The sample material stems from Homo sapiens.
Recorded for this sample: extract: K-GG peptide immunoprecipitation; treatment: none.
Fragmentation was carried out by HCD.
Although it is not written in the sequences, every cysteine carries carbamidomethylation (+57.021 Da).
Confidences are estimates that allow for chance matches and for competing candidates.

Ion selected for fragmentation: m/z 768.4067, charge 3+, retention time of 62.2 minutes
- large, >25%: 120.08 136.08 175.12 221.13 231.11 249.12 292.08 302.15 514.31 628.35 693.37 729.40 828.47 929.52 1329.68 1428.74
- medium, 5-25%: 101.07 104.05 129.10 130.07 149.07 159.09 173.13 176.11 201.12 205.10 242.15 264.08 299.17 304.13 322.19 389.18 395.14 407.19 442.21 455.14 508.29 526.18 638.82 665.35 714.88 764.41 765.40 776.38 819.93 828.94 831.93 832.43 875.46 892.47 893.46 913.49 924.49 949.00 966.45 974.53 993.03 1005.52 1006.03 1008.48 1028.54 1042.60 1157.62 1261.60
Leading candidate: FTASAGIQVVGDDLTVTN[Deamidated]PKRI
Certainty: probable
Calculated mass: 2302.2169 Da
Mass error: -8.1 ppm
Explained intensity: 44%
From protein: Alpha-enolase (ENO1, P06733)
Position in protein: 307-328
Organism: Homo sapiens
Fragment annotation:
101.07  imm(Q)
120.08  imm(F)
221.13  a2+
231.11  b2-H2O+
249.12  b2+
302.15  b3-H2O+
389.18  b4-H2O+
407.19  b4+
665.35  y12++
714.88  y13++
764.41  y14++
776.38  b8+
819.93  y15-NH3++
828.47  y15++
875.46  b9+
913.49  y17++
929.52  y8+
949.00  y18++
974.53  b10+
1042.60  y9+
1157.62  y10+
1261.60  b13+
1329.68  y12+
1428.74  y13+